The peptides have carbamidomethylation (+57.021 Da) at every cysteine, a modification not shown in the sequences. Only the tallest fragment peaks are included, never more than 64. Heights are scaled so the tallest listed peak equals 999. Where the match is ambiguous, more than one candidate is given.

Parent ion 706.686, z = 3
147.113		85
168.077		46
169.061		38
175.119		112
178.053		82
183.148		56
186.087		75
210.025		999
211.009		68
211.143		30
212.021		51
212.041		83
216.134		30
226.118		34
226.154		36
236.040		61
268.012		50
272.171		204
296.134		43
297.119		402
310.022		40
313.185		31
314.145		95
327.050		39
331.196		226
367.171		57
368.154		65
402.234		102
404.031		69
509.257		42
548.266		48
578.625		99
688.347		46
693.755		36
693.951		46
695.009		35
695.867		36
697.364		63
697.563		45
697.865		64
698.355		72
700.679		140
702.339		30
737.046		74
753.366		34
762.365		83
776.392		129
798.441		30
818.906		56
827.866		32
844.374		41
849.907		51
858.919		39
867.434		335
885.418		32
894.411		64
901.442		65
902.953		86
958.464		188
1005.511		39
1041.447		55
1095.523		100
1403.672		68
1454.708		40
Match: QGQAPLNNSLHGPCLEAPSK (prob. 0.99)
Molecular formula: C89H144N28O30S
Calculated mass: 2117.0324 Da
Taxon: Mus musculus
Precursor neutral mass: 2117.036 Da
Peak identities:
m/z 147.113: y1
m/z 168.077: b2-H2O
m/z 169.061: b2-NH3
m/z 183.148: internal PL-CO
m/z 186.087: b2
m/z 211.143: internal PL
m/z 216.134: y2-H2O
m/z 296.134: b3-H2O
m/z 297.119: b3-NH3
m/z 313.185: y3-H2O
m/z 314.145: b3
m/z 331.196: y3
m/z 367.171: b4-H2O
m/z 368.154: b4-NH3
m/z 402.234: y4
m/z 548.266: y10++
m/z 700.679: precursor-H2O+++
m/z 753.366: y14-H2O++
m/z 762.365: y14++
m/z 818.906: y15++
m/z 849.907: b16-H2O++
m/z 867.434: y16++
m/z 885.418: b17-H2O++
m/z 901.442: y8
m/z 902.953: y17++
m/z 958.464: y9
m/z 1005.511: b10-H2O
m/z 1095.523: y10

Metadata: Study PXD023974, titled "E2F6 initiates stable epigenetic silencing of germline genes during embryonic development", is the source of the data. The sample derives from Mus musculus. Conditions of this sample: strain: E14TG2a embryonic stem cells; material: nuclear extract; genotype: 3xHA-E2F6 expressing; treatment: anti-HA immunoprecipitation. The peptides were measured on Q Exactive Plus.